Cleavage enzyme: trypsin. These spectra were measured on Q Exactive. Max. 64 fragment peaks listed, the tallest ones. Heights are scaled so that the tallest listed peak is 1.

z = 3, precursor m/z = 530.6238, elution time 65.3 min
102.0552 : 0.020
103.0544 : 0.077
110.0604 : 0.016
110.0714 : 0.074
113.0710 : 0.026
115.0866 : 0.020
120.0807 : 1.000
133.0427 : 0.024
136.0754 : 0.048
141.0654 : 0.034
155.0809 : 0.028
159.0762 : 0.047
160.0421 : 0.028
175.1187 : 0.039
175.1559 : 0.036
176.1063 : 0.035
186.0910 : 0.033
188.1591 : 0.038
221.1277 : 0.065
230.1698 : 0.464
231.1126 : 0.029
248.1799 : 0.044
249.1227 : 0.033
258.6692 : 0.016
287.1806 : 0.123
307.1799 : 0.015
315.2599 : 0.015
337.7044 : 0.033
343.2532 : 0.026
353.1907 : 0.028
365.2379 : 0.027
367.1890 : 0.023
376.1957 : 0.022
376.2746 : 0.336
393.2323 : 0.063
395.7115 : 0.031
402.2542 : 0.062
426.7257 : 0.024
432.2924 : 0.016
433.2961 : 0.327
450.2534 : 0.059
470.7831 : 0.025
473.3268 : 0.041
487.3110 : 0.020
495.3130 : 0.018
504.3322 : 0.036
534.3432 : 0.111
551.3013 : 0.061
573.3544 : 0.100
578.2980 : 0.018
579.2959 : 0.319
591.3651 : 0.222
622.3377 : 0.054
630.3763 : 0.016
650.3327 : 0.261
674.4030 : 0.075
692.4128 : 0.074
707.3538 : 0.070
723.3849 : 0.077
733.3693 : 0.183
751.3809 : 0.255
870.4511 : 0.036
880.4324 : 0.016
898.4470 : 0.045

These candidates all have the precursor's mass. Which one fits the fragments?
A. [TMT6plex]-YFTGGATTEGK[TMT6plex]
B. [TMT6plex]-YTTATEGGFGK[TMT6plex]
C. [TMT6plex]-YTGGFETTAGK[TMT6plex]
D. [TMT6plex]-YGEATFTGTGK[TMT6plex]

D
Matched b and y ion counts: 3 for A, 3 for B, 5 for C and 11 for D.

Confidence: 99%
Fragment ions: y1 376.2746, y2 433.2961, y3 534.3432, y4 591.3651, y5 692.4128, b1 393.2323, b2 450.2534, b3 579.2959, b4 650.3327, b5 751.3809, b6 898.4470, y3-H2O++ 258.6692, y4-H2O 573.3544, y4-H2O++ 287.1806, y5-H2O 674.4030, y5-H2O++ 337.7044, b5-H2O 733.3693, b6-H2O 880.4324, a1 365.2379, a3 551.3013, a4 622.3377, a5 723.3849, a6 870.4511, int(TG-H2O) 141.0654, int(TG) 159.0762, int(TF-CO) 221.1277, int(TF-H2O) 231.1126, int(TF) 249.1227, imm(E) 102.0552, imm(F) 120.0807, imm(Y) 136.0754, intact tag 230.1698